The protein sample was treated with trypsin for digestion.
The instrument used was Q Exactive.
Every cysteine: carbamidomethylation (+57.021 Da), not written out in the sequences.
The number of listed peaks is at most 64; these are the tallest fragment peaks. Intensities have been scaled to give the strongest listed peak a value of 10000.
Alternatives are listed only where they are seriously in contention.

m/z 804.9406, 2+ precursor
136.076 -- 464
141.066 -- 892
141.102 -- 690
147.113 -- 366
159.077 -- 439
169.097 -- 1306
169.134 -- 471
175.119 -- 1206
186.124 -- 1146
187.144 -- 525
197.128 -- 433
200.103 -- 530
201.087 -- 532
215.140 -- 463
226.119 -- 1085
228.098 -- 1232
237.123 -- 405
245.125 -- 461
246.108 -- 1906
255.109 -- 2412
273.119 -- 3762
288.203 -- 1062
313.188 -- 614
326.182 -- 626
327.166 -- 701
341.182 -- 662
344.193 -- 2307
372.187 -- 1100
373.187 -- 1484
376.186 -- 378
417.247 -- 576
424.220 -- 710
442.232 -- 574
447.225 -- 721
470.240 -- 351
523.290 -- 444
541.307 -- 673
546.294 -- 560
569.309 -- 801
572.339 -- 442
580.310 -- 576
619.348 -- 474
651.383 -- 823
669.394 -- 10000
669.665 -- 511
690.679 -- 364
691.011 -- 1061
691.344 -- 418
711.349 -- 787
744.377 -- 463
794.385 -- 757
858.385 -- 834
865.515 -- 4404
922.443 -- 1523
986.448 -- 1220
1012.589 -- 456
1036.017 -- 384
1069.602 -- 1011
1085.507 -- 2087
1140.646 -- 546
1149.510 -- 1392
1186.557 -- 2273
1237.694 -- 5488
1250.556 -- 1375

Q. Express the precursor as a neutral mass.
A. 1607.867 Da, from (m/z − 1.00728) × 2.

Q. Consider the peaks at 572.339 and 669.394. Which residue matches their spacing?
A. The gap is 97.055, which matches proline (P), residue mass 97.053.

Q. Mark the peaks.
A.
147.113: y1 +K
572.339: y6
669.394: y7 +P
865.515: y9 +PV
1012.589: y10 +F
1069.602: y11 +G
1140.646: y12 +A
1237.694: y13 +P
619.348: y13^2
159.077: b2 +GT
273.119: b3 +N
372.187: b4 +V
651.383: y7-18
141.066: b2-18
255.109: b3-18
245.125: a3
344.193: a4
141.102: PA-28 internal
169.097: PA internal
169.134: VP-28 internal
197.128: VP internal
226.119: PAG internal
327.166: PGAT internal
373.187: PAGF internal
424.220: PPGAT internal
470.240: PAGFP internal
523.290: PPGATV internal
569.309: PAGFPV internal

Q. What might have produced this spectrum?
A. GTNVPAGFPVPPGATVK
Probability: 0.99
Next best: none close
Probable co-eluting peptide: SGTLTYQM[Oxidation]MYELR/2 at m/z 804.87, with y1 175.119, b3 246.108, y2 288.203, y3 417.247, y4 580.310, y5 711.349, y6 858.385, y7 986.448, y8 1149.510, y9 1250.556